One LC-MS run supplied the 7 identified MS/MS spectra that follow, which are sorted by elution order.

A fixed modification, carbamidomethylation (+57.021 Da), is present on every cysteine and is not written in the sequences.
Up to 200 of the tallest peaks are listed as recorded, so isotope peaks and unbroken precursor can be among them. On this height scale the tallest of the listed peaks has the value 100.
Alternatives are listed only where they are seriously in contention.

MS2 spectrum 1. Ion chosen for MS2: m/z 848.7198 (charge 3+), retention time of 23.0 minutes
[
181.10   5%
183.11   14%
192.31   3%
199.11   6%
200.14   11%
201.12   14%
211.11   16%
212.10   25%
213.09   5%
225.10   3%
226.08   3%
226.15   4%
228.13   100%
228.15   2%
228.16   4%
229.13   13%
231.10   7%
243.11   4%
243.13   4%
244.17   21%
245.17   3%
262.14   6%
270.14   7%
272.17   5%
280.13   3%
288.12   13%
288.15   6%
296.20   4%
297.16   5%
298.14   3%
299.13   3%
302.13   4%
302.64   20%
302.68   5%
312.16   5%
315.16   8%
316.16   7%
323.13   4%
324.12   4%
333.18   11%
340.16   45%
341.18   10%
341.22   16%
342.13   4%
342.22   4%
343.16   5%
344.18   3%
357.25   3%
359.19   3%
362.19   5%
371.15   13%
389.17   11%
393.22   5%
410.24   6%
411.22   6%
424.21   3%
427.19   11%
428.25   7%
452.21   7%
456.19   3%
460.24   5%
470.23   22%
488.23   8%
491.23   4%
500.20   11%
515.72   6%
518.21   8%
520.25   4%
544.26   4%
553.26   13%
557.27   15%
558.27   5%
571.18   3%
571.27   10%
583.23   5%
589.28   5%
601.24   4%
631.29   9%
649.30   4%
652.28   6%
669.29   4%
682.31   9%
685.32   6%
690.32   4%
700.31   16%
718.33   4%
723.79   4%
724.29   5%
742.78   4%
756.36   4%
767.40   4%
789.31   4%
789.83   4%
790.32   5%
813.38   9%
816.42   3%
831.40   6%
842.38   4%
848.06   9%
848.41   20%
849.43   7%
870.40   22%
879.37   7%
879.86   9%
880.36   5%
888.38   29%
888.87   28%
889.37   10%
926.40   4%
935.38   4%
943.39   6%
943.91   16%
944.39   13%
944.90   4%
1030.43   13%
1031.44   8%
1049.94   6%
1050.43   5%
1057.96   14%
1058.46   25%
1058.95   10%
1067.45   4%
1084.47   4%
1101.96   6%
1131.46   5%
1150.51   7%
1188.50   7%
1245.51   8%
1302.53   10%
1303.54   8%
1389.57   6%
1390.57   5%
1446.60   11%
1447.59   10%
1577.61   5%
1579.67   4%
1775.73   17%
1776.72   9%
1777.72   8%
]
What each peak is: 181.10 (int(PT-H2O)), 183.11 (int(LS-H2O)), 199.11 (int(PT)), 200.14 (a2+), 201.12 (int(LS)), 211.11 (b2-NH3+), 212.10 (int(PN)), 225.10 (int(SH)), 228.13 (b2+), 243.11 (int(NQ)), 262.14 (y2+), 299.13 (int(SPN)), 315.16 (y3-H2O+), 333.18 (y3+), 340.16 (int(PNQ)), 341.22 (b3+), 343.16 (y6++), 410.24 (b4-H2O+), 411.22 (b4-NH3+), 427.19 (y9-NH3++), 428.25 (b4+), 470.23 (y4+), 515.72 (y10++), 557.27 (y5+), 685.32 (y6+), 723.79 (y16++), 724.29 (y16++ 13C), 756.36 (y7+), 767.40 (b7+), 789.31 (y17++), 813.38 (y8+), 842.38 (precursor-NH3+++), 870.40 (y9+), 879.37 (y19-H2O++), 879.86 (y19-NH3++), 880.36 (y19-NH3++ 13C), 888.38 (y19++), 888.87 (y19++ 13C), 889.37 (y19++ 13C2), 943.39 (y20-H2O++), 943.91 (y20-NH3++), 1030.43 (y10+), 1057.96 (y22++), 1058.46 (y22++ 13C), 1058.95 (y22++ 13C2), 1131.46 (y11+), 1188.50 (y12+), 1245.51 (y13+), 1302.53 (y14+), 1303.54 (y14+ 13C), 1389.57 (y15+), 1390.57 (y15+ 13C), 1446.60 (y16+), 1577.61 (y17+), 1775.73 (y19+)
Proposed sequence: LNLSPNQPTMGSGGGTCGGAQSHADK selected as M+2, 0.98
Backbone bonds with an ion: 20 of 25 | Species: Echinococcus multilocularis

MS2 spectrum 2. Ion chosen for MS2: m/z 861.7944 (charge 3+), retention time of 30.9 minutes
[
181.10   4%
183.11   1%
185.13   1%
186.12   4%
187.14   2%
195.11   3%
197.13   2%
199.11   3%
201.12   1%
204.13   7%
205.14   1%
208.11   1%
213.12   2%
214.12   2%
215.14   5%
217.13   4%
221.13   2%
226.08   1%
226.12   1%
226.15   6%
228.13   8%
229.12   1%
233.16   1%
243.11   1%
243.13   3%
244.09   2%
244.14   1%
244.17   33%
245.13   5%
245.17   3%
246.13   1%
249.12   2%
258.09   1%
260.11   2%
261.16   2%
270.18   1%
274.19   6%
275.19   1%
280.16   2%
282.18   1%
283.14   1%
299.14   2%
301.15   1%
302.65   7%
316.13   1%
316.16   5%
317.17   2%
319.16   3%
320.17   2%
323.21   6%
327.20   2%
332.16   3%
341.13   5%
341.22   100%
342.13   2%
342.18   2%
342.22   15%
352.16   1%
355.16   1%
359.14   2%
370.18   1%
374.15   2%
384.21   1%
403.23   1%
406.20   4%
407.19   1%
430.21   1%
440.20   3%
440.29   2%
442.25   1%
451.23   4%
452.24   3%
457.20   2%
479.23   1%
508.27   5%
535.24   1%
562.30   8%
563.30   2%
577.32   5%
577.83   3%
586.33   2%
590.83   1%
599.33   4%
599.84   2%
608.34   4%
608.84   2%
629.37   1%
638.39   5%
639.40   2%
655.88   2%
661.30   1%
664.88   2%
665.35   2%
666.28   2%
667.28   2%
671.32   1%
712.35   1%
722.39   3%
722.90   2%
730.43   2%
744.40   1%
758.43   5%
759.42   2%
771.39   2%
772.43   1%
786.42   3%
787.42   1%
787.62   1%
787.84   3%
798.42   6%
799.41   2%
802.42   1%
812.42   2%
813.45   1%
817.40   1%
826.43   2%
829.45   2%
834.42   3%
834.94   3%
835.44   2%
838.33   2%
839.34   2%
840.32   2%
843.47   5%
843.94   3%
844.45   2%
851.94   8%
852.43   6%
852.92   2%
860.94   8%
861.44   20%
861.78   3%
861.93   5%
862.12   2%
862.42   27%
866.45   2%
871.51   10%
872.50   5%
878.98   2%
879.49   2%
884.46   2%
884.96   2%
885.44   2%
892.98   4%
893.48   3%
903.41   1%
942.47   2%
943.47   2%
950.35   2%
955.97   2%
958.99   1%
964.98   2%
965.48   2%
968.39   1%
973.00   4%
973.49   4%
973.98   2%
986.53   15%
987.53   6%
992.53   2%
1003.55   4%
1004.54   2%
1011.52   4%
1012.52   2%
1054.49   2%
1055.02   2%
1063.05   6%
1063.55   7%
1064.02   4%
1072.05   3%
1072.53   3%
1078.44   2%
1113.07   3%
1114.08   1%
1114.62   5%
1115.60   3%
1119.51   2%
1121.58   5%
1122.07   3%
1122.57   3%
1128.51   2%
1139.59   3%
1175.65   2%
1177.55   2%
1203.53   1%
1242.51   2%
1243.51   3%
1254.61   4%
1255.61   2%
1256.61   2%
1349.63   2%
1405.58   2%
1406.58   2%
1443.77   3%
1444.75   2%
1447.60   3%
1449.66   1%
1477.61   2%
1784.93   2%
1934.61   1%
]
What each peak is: 181.10 (int(PT-H2O)), 183.11 (int(TV-H2O)), 195.11 (int(PP)), 197.13 (int(PV)), 199.11 (int(PT)), 201.12 (int(TV)), 215.14 (a2+), 226.15 (y2-H2O+), 229.12 (int(ID)), 243.11 (int(QN)), 243.13 (b2+), 244.09 (int(DQ)), 244.14 (b2+ 13C), 244.17 (y2+), 245.17 (y2+ 13C), 258.09 (int(CP)), 260.11 (int(VC)), 320.17 (int(YR)), 323.21 (y3-H2O+), 341.13 (int(CPT-H2O)), 341.22 (y3+), 342.18 (int(QNV)), 342.22 (y3+ 13C), 359.14 (int(CPT)), 374.15 (int(NVC)), 406.20 (b3+), 440.29 (y4+), 457.20 (int(DQNV)), 562.30 (b4+), 563.30 (b4+ 13C), 599.33 (b10-H2O++), 599.84 (b10-H2O++ 13C), 608.34 (b10++), 608.84 (b10++ 13C), 638.39 (y6+), 655.88 (b11-H2O++), 664.88 (b11++), 722.39 (b12++), 722.90 (b12++ 13C), 730.43 (a6+), 758.43 (b6+), 786.42 (b13++), 798.42 (y7+), 834.94 (b14-NH3++), 835.44 (b14-NH3++ 13C), 871.51 (b7+), 872.50 (b7+ 13C), 884.46 (b15-NH3++), 884.96 (b15-NH3++ 13C), 892.98 (b15++), 893.48 (b15++ 13C), 973.00 (b16++), 973.49 (b16++ 13C), 986.53 (b8+), 987.53 (b8+ 13C), 1011.52 (y9+), 1012.52 (y9+ 13C), 1063.05 (b18-H2O++), 1063.55 (b18-H2O++ 13C), 1072.05 (b18++), 1113.07 (b19-NH3++), 1114.62 (b9+), 1121.58 (b19++), 1122.07 (b19++ 13C), 1122.57 (b19++ 13C2), 1139.59 (y10+), 1254.61 (y11+), 1255.61 (y11+ 13C), 1256.61 (y11+ 13C2), 1443.77 (b12+), 1784.93 (b15+)
Proposed sequence: LEYRPVIDKTLDQNVCPTVPPK selected as M+1, 0.99
Backbone bonds with an ion: 16 of 21

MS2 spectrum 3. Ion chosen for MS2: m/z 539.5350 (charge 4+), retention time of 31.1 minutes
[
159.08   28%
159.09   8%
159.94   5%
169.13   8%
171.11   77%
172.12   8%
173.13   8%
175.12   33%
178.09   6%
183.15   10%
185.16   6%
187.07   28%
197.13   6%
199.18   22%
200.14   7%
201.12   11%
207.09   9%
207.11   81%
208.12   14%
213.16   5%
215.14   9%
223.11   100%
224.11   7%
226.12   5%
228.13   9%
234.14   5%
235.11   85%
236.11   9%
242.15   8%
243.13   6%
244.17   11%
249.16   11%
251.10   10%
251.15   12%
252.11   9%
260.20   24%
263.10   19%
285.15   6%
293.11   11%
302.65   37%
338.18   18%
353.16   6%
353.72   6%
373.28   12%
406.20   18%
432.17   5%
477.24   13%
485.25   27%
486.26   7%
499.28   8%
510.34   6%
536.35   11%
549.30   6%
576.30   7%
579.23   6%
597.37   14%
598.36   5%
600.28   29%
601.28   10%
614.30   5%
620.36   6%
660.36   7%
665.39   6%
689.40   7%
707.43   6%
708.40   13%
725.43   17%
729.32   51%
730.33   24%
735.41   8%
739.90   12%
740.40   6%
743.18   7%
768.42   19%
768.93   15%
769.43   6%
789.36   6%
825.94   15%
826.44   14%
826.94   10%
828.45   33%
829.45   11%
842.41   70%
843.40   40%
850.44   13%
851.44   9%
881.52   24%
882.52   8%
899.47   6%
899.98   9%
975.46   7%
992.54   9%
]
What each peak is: 171.11 (b2+), 172.12 (b2+ 13C), 242.15 (b3+), 260.20 (y2+), 373.28 (y3+), 510.34 (y4+), 597.37 (y5+), 708.40 (y6-NH3+), 725.43 (y6+), 768.42 (y13++), 768.93 (y13++ 13C), 769.43 (y13++ 13C2), 825.94 (y14++), 826.44 (y14++ 13C), 826.94 (y14++ 13C2), 881.52 (y8+), 882.52 (y8+ 13C), 899.47 (y15++), 992.54 (y9-NH3+)
Proposed sequence: AVADFDCRPIQGVQSHLLK selected as M+1, 0.99
Backbone bonds with an ion: 11 of 18

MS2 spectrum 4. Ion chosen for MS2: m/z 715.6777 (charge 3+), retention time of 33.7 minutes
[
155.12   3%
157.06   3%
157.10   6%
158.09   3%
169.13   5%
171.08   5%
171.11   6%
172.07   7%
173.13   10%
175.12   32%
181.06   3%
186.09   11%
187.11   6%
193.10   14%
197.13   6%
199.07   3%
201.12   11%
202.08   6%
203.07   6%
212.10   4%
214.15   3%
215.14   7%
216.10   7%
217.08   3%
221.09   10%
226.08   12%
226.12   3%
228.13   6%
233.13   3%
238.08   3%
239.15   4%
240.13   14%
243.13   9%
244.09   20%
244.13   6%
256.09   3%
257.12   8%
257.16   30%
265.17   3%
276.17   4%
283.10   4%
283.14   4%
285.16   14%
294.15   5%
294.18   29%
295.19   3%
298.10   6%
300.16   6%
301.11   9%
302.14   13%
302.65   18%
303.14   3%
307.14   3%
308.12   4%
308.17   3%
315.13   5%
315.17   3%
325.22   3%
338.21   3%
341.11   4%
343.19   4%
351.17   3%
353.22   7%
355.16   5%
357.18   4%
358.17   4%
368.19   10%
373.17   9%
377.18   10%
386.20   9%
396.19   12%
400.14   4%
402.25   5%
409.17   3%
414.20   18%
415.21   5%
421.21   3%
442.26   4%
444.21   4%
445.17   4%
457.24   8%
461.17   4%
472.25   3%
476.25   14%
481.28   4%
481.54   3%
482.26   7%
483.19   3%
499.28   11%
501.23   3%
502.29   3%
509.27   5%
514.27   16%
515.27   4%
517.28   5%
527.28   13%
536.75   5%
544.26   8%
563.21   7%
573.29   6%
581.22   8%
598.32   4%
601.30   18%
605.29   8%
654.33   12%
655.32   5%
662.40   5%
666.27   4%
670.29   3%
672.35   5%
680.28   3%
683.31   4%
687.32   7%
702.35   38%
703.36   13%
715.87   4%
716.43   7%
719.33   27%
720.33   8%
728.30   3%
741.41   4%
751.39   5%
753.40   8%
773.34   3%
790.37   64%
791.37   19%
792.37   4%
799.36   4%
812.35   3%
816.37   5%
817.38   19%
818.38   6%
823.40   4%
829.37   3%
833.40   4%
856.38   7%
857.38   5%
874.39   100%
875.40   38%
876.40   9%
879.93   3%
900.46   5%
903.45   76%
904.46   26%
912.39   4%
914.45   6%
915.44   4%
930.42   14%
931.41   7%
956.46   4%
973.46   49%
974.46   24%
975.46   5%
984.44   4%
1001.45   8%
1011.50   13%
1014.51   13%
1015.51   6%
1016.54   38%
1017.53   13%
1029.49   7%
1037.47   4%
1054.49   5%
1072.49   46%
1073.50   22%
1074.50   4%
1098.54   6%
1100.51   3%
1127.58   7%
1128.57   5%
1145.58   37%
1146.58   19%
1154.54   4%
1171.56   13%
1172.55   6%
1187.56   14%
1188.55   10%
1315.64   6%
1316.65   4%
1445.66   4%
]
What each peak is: 257.12 (b3+), 276.17 (y2-H2O+), 294.18 (y2+), 295.19 (y2+ 13C), 308.12 (int(SGY)), 315.13 (int(ANE)), 315.17 (int(NSL)), 355.16 (int(EKD-H2O)), 373.17 (int(EKD)), 409.17 (int(TSGY)), 442.26 (int(KDVV)), 444.21 (int(ENSL)), 445.17 (int(NENS)), 457.24 (y3+), 483.19 (b5-NH3+), 514.27 (y4+), 515.27 (y4+ 13C), 536.75 (b10++), 601.30 (y5+), 655.32 (b13-H2O++), 683.31 (b7-NH3+), 702.35 (y6+), 703.36 (y6+ 13C), 799.36 (y7-H2O+), 812.35 (b8-NH3+), 817.38 (y7+), 818.38 (y7+ 13C), 829.37 (b8+), 856.38 (y8-H2O+), 857.38 (y8-H2O+ 13C), 874.39 (y8+), 875.40 (y8+ 13C), 876.40 (y8+ 13C2), 879.93 (y16++), 973.46 (y9+), 974.46 (y9+ 13C), 975.46 (y9+ 13C2), 1054.49 (b10-H2O+), 1072.49 (b10+), 1073.50 (b10+ 13C), 1074.50 (b10+ 13C2), 1154.54 (b11-NH3+), 1171.56 (b11+), 1187.56 (y11+), 1315.64 (y12+), 1316.65 (y12+ 13C)
Proposed sequence: AANENSLEKDVVGDTSGYFK selected as M+1, 0.99
Backbone bonds with an ion: 13 of 19 | Species: Echinococcus multilocularis

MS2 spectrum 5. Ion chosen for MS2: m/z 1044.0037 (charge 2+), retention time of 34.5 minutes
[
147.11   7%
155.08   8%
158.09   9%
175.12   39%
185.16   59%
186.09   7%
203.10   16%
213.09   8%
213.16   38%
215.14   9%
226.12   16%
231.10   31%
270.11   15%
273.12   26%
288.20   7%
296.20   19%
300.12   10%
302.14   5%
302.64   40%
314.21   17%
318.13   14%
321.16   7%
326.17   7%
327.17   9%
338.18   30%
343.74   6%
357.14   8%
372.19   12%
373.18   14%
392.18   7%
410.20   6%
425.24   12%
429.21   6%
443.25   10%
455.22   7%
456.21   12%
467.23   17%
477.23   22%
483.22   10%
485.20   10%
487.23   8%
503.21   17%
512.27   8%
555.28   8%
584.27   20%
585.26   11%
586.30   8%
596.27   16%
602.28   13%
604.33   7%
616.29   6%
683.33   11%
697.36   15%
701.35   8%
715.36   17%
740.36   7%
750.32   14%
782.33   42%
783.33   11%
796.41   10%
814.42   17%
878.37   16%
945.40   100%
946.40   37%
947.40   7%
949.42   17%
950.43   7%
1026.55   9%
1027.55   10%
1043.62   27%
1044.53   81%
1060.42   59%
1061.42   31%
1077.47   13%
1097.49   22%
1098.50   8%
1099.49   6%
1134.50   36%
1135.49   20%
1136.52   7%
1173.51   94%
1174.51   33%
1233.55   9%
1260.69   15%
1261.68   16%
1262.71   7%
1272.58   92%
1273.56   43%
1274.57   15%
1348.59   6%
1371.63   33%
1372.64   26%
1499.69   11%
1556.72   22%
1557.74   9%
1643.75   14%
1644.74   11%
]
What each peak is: 158.09 (y1-NH3+), 175.12 (y1+), 185.16 (a2+), 186.09 (int(GQ)), 203.10 (int(TE-CO)), 213.09 (int(TE-H2O)), 213.16 (b2+), 215.14 (int(IT)), 231.10 (int(TE)), 273.12 (int(SGQ)), 296.20 (b3-H2O+), 300.12 (int(TES-H2O)), 314.21 (b3+), 318.13 (int(TES)), 321.16 (y2-NH3+), 338.18 (y2+), 372.19 (int(SGQV)), 392.18 (int(LDY)), 425.24 (b4-H2O+), 443.25 (b4+), 467.23 (y3+), 512.27 (b5-H2O+), 596.27 (y4+), 697.36 (b7-H2O+), 715.36 (b7+), 782.33 (y6+), 783.33 (y6+ 13C), 796.41 (b8-H2O+), 814.42 (b8+), 878.37 (y15-NH3++), 945.40 (y7+), 946.40 (y7+ 13C), 947.40 (y7+ 13C2), 1060.42 (y8+), 1061.42 (y8+ 13C), 1173.51 (y9+), 1174.51 (y9+ 13C), 1272.58 (y10+), 1371.63 (y11+), 1372.64 (y11+ 13C), 1499.69 (y12+), 1556.72 (y13+), 1643.75 (y14+), 1644.74 (y14+ 13C)
Proposed sequence: VITESGQVVLDYGEEEYR selected as M+1, 0.99
Backbone bonds with an ion: 15 of 17

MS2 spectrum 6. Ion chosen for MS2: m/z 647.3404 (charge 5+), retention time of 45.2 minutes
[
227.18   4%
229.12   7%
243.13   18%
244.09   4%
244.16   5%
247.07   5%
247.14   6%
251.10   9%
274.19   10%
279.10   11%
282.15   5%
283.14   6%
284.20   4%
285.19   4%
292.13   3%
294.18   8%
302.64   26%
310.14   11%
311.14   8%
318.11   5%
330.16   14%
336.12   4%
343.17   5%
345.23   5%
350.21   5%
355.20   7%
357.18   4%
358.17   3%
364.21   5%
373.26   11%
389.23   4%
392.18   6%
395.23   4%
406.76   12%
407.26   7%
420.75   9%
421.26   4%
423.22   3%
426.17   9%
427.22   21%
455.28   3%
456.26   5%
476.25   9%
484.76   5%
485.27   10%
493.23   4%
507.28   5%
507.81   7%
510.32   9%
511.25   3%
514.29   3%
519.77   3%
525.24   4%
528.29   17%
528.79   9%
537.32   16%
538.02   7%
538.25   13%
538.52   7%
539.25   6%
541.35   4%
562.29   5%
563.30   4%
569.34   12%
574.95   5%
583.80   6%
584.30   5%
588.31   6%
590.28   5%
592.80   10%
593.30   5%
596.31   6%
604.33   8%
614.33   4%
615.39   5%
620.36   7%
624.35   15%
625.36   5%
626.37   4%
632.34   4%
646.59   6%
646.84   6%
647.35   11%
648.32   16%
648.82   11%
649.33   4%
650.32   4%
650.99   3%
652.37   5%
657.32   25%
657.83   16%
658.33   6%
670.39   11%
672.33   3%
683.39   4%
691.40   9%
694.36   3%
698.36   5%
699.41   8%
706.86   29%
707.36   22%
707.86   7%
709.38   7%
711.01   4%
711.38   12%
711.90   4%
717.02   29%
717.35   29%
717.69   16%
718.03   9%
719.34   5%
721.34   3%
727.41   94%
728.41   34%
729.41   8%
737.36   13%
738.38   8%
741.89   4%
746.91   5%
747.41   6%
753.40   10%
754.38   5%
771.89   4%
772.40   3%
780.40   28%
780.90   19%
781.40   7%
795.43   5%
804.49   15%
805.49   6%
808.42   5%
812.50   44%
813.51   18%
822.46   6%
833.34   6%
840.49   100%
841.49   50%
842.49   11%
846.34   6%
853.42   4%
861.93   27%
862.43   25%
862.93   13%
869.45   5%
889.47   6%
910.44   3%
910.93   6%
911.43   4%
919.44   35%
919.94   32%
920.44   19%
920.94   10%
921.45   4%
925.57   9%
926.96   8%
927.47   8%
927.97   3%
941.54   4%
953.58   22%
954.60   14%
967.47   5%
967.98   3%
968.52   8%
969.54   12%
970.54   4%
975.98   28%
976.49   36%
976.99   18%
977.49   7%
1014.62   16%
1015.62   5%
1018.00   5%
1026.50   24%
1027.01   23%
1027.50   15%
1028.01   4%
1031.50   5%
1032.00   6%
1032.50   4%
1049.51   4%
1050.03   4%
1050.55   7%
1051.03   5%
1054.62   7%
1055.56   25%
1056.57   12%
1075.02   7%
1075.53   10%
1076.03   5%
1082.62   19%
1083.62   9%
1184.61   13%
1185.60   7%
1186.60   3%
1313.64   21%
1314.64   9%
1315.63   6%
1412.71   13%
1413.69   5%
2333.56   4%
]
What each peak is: 227.18 (int(IL)), 229.12 (int(LD)), 243.13 (int(EI)), 244.09 (int(EN)), 247.14 (y4-NH3++), 251.10 (int(DY-CO)), 274.19 (y2+), 279.10 (int(DY)), 283.14 (int(YF-CO)), 284.20 (int(GIL)), 311.14 (int(YF)), 330.16 (int(TLD)), 343.17 (b3+), 355.20 (b7-H2O++), 364.21 (b7++), 373.26 (y3+), 392.18 (int(LDY)), 420.75 (b8++), 426.17 (int(DYF)), 427.22 (int(PTLD)), 456.26 (b4+), 476.25 (y8-NH3++), 484.76 (y8++), 510.32 (y4+), 519.77 (y9-NH3++), 528.29 (y9++), 528.79 (y9++ 13C), 539.25 (int(LDYF)), 569.34 (b5+), 574.95 (y14+++), 583.80 (y10-H2O++), 584.30 (y10-H2O++ 13C), 590.28 (int(PTLDY)), 592.80 (y10++), 593.30 (y10++ 13C), 624.35 (y5+), 625.36 (y5+ 13C), 650.99 (y16+++), 652.37 (b6-H2O+), 657.32 (y11++), 657.83 (y11++ 13C), 658.33 (y11++ 13C2), 670.39 (b6+), 706.86 (y12++), 707.36 (y12++ 13C), 707.86 (y12++ 13C2), 717.02 (y18+++), 717.35 (y18+++ 13C), 717.69 (y18+++ 13C2), 718.03 (y18+++ 13C3), 727.41 (b7+), 728.41 (b7+ 13C), 729.41 (b7+ 13C2), 753.40 (y6+), 771.89 (y13-NH3++), 772.40 (y13-NH3++ 13C), 780.40 (y13++), 780.90 (y13++ 13C), 781.40 (y13++ 13C2), 808.42 (precursor++++), 812.50 (a8+), 813.51 (a8+ 13C), 840.49 (b8+), 841.49 (b8+ 13C), 853.42 (y14-NH3++), 861.93 (y14++), 862.43 (y14++ 13C), 862.93 (y14++ 13C2), 910.44 (y15-H2O++), 910.93 (y15-NH3++), 911.43 (y15-NH3++ 13C), 919.44 (y15++), 919.94 (y15++ 13C), 920.44 (y15++ 13C2), 920.94 (y15++ 13C3), 953.58 (b9+), 967.47 (y16-NH3++), 968.52 (y8+), 975.98 (y16++), 976.49 (y16++ 13C), 976.99 (y16++ 13C2), 977.49 (y16++ 13C3), 1018.00 (y17-NH3++), 1026.50 (y17++), 1027.01 (y17++ 13C), 1055.56 (y9+), 1056.57 (y9+ 13C), 1075.02 (y18++), 1075.53 (y18++ 13C), 1076.03 (y18++ 13C2), 1082.62 (b10+), 1184.61 (y10+), 1313.64 (y11+), 1314.64 (y11+ 13C), 1315.63 (y11+ 13C2), 1412.71 (y12+)
Proposed sequence: GREILTGILEPTLDYFVEESKSENHVVR selected as M+2, 0.99
Backbone bonds with an ion: 23 of 27 | Species: Echinococcus multilocularis

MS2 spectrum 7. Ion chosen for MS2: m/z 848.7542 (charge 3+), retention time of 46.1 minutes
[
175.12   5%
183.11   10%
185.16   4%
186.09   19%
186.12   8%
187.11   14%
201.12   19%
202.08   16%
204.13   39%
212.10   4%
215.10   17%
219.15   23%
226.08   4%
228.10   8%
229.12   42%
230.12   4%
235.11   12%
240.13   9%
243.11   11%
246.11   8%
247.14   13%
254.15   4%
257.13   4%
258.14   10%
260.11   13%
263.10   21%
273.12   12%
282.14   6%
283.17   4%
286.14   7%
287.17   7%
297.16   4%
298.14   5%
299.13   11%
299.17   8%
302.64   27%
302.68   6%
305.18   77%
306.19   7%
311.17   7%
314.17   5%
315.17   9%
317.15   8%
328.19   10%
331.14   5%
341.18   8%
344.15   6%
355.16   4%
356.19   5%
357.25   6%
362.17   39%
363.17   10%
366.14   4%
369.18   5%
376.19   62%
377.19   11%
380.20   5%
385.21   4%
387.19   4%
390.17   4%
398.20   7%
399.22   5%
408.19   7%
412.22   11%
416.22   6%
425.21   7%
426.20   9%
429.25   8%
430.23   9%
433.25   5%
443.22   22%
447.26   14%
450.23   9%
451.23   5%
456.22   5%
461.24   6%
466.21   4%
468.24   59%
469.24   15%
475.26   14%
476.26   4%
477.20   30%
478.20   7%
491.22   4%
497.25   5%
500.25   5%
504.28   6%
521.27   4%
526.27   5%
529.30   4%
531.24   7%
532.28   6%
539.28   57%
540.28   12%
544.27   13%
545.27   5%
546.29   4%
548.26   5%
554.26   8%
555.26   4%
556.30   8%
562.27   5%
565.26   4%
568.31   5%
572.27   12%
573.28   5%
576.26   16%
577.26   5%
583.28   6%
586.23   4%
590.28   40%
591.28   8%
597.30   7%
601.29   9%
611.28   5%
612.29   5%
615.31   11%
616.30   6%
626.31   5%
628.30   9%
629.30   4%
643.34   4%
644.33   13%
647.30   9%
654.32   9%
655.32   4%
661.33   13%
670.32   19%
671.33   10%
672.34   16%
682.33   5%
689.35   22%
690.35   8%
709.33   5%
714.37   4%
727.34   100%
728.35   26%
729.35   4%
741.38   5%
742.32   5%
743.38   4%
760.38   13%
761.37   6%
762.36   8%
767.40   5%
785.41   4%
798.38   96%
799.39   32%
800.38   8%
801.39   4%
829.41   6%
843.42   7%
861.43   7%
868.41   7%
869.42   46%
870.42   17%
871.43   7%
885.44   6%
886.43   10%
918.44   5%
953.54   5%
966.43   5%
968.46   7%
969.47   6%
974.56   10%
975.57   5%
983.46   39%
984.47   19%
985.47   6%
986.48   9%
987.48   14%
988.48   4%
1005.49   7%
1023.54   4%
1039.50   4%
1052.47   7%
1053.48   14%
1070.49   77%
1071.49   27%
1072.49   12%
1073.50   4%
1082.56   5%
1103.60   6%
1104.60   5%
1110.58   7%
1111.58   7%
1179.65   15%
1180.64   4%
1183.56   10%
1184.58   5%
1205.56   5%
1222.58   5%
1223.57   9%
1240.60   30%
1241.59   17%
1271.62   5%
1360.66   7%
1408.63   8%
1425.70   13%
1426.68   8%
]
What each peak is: 186.09 (int(GQ)), 186.12 (y2-H2O+), 187.11 (y2-NH3+), 201.12 (a2+), 202.08 (int(SN)), 204.13 (y2+), 215.10 (int(VD)), 219.15 (int(FV-CO)), 228.10 (int(TGS-H2O)), 229.12 (b2+), 230.12 (b2+ 13C), 235.11 (int(AY)), 240.13 (int(GSL-H2O)), 243.11 (int(GQG)), 246.11 (int(TGS)), 247.14 (int(FV)), 257.13 (int(NAA)), 258.14 (int(GSL)), 260.11 (int(AGM)), 263.10 (int(DF)), 273.12 (int(SNA)), 286.14 (int(DVA)), 287.17 (y3-H2O+), 297.16 (int(LSN-H2O)), 299.17 (int(LGQ)), 305.18 (y3+), 306.19 (y3+ 13C), 314.17 (int(VDV)), 315.17 (int(LSN)), 317.15 (int(ATGS)), 356.19 (int(LGQG)), 362.17 (int(DFV)), 363.17 (int(DFV) 13C), 376.19 (b3+), 377.19 (b3+ 13C), 385.21 (int(VDVA)), 387.19 (int(DVAT)), 447.26 (a4+), 450.23 (y4-H2O+), 461.24 (int(FVDV)), 468.24 (y4+), 469.24 (y4+ 13C), 475.26 (b4+), 476.26 (b4+ 13C), 477.20 (int(DFVD)), 478.20 (int(DFVD) 13C), 521.27 (y5-H2O+), 539.28 (y5+), 540.28 (y5+ 13C), 572.27 (b5-H2O+), 590.28 (b5+), 591.28 (b5+ 13C), 670.32 (y6+), 671.33 (y6+ 13C), 689.35 (b6+), 690.35 (b6+ 13C), 709.33 (y7-H2O+), 727.34 (y7+), 728.35 (y7+ 13C), 729.35 (y7+ 13C2), 760.38 (b7+), 761.37 (y16-NH3++), 798.38 (y8+), 799.39 (y8+ 13C), 800.38 (y8+ 13C2), 801.39 (y8+ 13C3), 843.42 (b8-H2O+), 869.42 (y9+), 870.42 (y9+ 13C), 871.43 (y9+ 13C2), 966.43 (y10-NH3+), 983.46 (y10+), 984.47 (y10+ 13C), 985.47 (y10+ 13C2), 987.48 (b10-H2O+), 988.48 (b10-H2O+ 13C), 1005.49 (b10+), 1070.49 (y11+), 1071.49 (y11+ 13C), 1223.57 (y13-NH3+), 1240.60 (y13+), 1241.59 (y13+ 13C), 1360.66 (b14+)
Proposed sequence: LDFVDVATGSLGQGLSNAAGMAYTGK selected as M+1, 0.99
Backbone bonds with an ion: 19 of 25

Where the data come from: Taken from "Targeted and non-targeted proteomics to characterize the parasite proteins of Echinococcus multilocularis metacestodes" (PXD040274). Taxon: Echinococcus multilocularis. The study characterises the proteome of in vitro grown Echinococcus multilocularis metacestodes, comparing vesicle tissue, vesicle fluid and conditioned culture medium, plus vesicle fluid from infected mice, and uses targeted proteomics to follow uptake of HA-tagged antigen B subunits. Sample conditions: material: metacestode vesicle tissue; method: nanoLC C18, Q Exactive, data-dependent label-free. The digestion used trypsin. For these spectra the fragmentation method was HCD.